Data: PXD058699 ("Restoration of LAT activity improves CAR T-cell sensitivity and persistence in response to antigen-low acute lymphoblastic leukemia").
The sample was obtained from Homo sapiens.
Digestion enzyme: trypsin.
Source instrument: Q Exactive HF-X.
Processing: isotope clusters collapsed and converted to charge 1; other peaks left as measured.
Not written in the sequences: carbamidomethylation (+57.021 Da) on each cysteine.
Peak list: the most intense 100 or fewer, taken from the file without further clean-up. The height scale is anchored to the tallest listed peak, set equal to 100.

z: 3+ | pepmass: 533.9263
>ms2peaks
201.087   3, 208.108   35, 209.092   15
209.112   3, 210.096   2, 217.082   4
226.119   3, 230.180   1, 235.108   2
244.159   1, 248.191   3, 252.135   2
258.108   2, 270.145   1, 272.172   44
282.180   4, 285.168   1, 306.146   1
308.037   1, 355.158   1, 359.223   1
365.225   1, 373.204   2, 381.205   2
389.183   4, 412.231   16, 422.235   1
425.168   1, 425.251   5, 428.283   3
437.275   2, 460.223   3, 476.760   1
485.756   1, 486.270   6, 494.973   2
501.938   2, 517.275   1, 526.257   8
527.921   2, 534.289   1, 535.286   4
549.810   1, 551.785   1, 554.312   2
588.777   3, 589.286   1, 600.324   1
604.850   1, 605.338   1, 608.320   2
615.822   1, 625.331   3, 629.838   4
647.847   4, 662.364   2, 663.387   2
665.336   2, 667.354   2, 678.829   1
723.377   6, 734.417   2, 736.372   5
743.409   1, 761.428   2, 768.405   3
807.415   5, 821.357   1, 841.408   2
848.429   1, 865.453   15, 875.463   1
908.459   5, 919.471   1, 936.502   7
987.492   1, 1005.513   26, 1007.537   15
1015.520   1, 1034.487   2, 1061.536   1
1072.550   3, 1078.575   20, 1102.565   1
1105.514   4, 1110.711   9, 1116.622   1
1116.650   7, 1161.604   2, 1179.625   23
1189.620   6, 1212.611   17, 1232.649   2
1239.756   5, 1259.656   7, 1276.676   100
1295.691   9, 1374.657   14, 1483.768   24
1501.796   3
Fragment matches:
y(2) +PR 272.172
y(7) 821.357
y(9) +GR 1034.487
y(10) +A 1105.514
y(11)²⁺ +A 588.777
y(13) +PT 1374.657
b(2) +QP 226.119
b(12) 1161.604
y(4)-H3PO4 412.231
y(7)-H3PO4 723.377
y(9)-H3PO4 936.502
y(10)-H3PO4 1007.537
y(11)-H3PO4 1078.575
y(12)-H3PO4 1179.625
y(13)-H3PO4 1276.676
y(13)-H2O²⁺ 678.829
b(2)-H2O 208.108
b(2)-NH3 209.092
b(3)-NH3 306.146
b(8)-H2O²⁺ 381.205
b(11)-H2O 1072.550
b(13)-H3PO4²⁺ 615.822
precursor-H2O³⁺ 527.921
internal PTA-H2O 252.135
internal PTA 270.145
internal AGR 285.168
b(2)-H2O isotope 209.112
b(2)-NH3 isotope 210.096
Rank 1: QPPTAAGRPVDAS[Phospho]PR [very strong]
Modifications: phosphorylation on S13 | Theoretical neutral mass: 1598.7566 Da | Error: +0.3 ppm | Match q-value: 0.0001 | Source protein: Cytoplasmic dynein 1 light intermediate chain 1 (DYNC1LI1, Q9Y6G9) | Position in protein: 386-400